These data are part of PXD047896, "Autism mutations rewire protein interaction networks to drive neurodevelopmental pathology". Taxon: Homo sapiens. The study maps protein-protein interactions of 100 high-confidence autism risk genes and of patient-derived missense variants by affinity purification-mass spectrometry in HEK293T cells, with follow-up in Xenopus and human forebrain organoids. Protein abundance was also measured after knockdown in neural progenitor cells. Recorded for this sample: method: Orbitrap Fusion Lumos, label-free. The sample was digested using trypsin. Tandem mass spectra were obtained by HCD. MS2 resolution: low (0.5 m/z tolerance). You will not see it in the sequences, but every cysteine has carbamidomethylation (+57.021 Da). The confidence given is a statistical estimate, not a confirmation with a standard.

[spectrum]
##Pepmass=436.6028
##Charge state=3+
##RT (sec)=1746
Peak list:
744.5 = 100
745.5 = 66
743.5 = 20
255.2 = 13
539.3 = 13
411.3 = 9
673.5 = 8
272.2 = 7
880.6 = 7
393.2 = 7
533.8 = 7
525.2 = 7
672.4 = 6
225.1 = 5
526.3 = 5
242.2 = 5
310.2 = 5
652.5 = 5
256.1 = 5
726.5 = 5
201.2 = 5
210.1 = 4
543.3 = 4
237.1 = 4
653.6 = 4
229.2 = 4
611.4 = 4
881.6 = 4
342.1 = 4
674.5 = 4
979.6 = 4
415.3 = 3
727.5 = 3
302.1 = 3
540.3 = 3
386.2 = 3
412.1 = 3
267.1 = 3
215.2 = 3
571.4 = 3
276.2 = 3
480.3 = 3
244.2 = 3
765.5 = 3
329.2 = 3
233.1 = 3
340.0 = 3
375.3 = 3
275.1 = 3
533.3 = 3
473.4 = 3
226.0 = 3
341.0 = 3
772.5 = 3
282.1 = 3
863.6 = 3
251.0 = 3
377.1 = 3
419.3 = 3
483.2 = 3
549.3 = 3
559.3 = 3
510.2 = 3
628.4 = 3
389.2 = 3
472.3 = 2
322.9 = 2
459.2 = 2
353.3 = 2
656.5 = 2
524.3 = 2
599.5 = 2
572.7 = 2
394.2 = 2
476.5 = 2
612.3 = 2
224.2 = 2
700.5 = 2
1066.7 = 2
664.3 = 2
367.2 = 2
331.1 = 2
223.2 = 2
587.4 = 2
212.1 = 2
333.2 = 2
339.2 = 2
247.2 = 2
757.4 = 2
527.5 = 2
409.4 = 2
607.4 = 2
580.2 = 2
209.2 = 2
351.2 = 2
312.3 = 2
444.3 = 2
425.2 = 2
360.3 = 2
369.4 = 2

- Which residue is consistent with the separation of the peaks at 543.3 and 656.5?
  Gap 113.2: leucine or isoleucine (L/I), residue mass 113.1.

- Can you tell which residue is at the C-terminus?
  Lysine [K].

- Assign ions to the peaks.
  {"224.2": "b2-H2O", "242.2": "b2", "310.2": "y2", "411.3": "y3", "412.1": "y3 13C", "533.8": "y9^2+", "539.3": "y4", "540.3": "y4 13C", "543.3": "b5", "656.5": "b6", "765.5": "y6", "979.6": "y8", "1066.7": "y9"}

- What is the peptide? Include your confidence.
  KLSVDLIKTYK, 99%